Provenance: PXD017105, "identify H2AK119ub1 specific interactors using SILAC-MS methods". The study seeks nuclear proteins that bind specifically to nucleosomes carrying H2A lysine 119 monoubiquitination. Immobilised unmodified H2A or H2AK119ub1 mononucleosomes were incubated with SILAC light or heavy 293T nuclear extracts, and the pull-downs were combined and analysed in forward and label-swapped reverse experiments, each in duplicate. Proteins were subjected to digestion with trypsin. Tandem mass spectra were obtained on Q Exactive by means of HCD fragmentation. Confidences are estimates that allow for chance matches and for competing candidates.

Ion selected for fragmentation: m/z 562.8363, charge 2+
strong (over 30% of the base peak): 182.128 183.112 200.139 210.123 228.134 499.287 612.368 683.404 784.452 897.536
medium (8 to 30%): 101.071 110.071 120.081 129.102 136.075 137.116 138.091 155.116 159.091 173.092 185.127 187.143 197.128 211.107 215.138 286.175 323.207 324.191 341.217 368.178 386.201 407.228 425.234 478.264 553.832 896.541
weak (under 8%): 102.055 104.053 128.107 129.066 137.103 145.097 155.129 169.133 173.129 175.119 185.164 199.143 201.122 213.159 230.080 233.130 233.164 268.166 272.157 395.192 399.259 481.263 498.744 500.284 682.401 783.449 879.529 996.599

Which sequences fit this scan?
QVLTALLNSR(+10.01) - 99%

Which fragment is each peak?
101.071 → a1
145.097 → int(TA-CO)
173.092 → int(TA)
185.127 → y1
185.164 → int(VL-CO)
187.143 → int(LT-CO)
197.128 → int(LT-H2O)
200.139 → a2
210.123 → b2-H2O
211.107 → b2-NH3
213.159 → int(VL)
215.138 → int(LT)
228.134 → b2
268.166 → int(LTA-H2O)
272.157 → y2
286.175 → int(LTA)
323.207 → b3-H2O
324.191 → b3-NH3
341.217 → b3
386.201 → y3
399.259 → int(LTAL)
425.234 → b4-NH3
499.287 → y4
553.832 → parent-H2O²⁺
612.368 → y5
683.404 → y6
784.452 → y7
879.529 → y8-H2O
897.536 → y8
996.599 → y9

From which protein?
Histone-lysine N-methyltransferase 2A (KMT2A, Q03164), residues 1646 to 1655.